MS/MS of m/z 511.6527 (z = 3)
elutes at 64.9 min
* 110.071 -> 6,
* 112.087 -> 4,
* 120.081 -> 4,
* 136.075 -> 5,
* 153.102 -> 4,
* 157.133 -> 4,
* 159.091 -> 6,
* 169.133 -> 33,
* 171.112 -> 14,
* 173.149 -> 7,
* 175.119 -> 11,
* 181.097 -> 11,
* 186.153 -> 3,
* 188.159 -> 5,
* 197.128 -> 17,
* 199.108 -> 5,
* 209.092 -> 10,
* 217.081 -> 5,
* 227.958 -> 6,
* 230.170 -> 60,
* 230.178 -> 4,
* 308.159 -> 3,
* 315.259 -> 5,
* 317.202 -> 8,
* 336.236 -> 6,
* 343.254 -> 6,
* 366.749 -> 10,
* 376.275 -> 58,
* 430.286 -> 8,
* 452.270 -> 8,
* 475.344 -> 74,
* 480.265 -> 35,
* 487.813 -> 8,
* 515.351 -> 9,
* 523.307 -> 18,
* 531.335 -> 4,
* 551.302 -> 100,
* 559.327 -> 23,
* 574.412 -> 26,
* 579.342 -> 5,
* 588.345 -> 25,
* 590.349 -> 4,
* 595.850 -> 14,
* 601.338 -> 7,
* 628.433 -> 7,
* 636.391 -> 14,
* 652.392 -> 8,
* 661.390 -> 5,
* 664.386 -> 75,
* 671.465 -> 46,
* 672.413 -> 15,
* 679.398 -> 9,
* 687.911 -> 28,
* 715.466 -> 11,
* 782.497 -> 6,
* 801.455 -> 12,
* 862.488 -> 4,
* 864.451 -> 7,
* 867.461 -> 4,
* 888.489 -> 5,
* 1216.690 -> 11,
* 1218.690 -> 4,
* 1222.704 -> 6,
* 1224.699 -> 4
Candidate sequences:
  (tmt)-SYALPTPVVK(tmt) (99%)
Modifications: a TMT 6/10/11-plex tag on the N-terminus and a TMT 6/10/11-plex tag on K10
Error: -1.1 ppm
Explained intensity: 64%
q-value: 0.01
Protein match: Cuticular protein 31A (Cpr31A, Q8IPD5)
Protein positions: 75-84
Species: Drosophila melanogaster
Peak identities:
* 110.071 -> 6 [?],
* 112.087 -> 4 [?],
* 120.081 -> 4 [?],
* 136.075 -> 5 [immonium Y],
* 153.102 -> 4 [?],
* 157.133 -> 4 [?],
* 159.091 -> 6 [?],
* 169.133 -> 33 [PV-28 internal],
* 171.112 -> 14 [PT-28 internal],
* 173.149 -> 7 [?],
* 175.119 -> 11 [?],
* 181.097 -> 11 [PT-18 internal],
* 186.153 -> 3 [?],
* 188.159 -> 5 [?],
* 197.128 -> 17 [PV internal],
* 199.108 -> 5 [PT internal],
* 209.092 -> 10 [?],
* 217.081 -> 5 [?],
* 227.958 -> 6 [?],
* 230.170 -> 60 [cleaved tag],
* 230.178 -> 4 [?],
* 308.159 -> 3 [?],
* 315.259 -> 5 [?],
* 317.202 -> 8 [b1],
* 336.236 -> 6 [y4^2],
* 343.254 -> 6 [?],
* 366.749 -> 10 [?],
* 376.275 -> 58 [y1],
* 430.286 -> 8 [?],
* 452.270 -> 8 [a2],
* 475.344 -> 74 [y2],
* 480.265 -> 35 [b2],
* 487.813 -> 8 [?],
* 515.351 -> 9 [?],
* 523.307 -> 18 [a3],
* 531.335 -> 4 [?],
* 551.302 -> 100 [b3],
* 559.327 -> 23 [?],
* 574.412 -> 26 [y3],
* 579.342 -> 5 [?],
* 588.345 -> 25 [?],
* 590.349 -> 4 [?],
* 595.850 -> 14 [?],
* 601.338 -> 7 [?],
* 628.433 -> 7 [?],
* 636.391 -> 14 [a4],
* 652.392 -> 8 [?],
* 661.390 -> 5 [?],
* 664.386 -> 75 [b4],
* 671.465 -> 46 [y4],
* 672.413 -> 15 [?],
* 679.398 -> 9 [?],
* 687.911 -> 28 [?],
* 715.466 -> 11 [?],
* 782.497 -> 6 [?],
* 801.455 -> 12 [?],
* 862.488 -> 4 [b6],
* 864.451 -> 7 [?],
* 867.461 -> 4 [?],
* 888.489 -> 5 [?],
* 1216.690 -> 11 [?],
* 1218.690 -> 4 [?],
* 1222.704 -> 6 [?],
* 1224.699 -> 4 [?]

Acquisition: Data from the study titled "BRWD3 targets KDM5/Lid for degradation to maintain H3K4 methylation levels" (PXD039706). Taxonomy: Drosophila melanogaster. Recorded for this sample: material: embryos; time: 18-24 h after egg laying; extract: anti-HA immunoprecipitation; mixed conditions: BRWD3-HA IP and Oregon-R control IP, 3 replicates each. Protein cleavage by trypsin. How were the spectra acquired? On Orbitrap Fusion, using HCD.